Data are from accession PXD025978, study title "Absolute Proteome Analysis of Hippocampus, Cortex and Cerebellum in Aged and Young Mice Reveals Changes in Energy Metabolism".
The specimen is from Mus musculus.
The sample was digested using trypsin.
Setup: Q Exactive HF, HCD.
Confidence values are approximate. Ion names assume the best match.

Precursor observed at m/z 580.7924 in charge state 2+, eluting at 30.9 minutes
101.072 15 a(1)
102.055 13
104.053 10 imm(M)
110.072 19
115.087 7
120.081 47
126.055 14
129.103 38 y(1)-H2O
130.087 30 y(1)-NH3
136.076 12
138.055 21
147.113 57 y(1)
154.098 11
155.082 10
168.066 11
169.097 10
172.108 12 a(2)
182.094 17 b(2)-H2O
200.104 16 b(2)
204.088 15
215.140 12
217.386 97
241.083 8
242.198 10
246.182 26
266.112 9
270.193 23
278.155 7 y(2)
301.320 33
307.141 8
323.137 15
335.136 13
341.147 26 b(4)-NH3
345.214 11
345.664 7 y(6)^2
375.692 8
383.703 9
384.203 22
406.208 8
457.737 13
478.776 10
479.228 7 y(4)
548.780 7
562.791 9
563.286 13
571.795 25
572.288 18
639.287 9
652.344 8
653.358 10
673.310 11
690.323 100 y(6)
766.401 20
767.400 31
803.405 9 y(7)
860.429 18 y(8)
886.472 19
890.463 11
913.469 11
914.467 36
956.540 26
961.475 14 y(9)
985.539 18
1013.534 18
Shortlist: {"QATGLPNNSMK": 0.99}
Mods: none; Chemical formula: C47H81N15O17S; Calculated monoisotopic mass: 1159.5656 Da; Precursor mass error: +4.0 ppm; Matched intensity: 32%; Bond coverage: 7 of 10; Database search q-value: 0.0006; Taxon: Mus musculus; Order not fixed by the main ion series: Q1-A2, P6-N7, N8-S9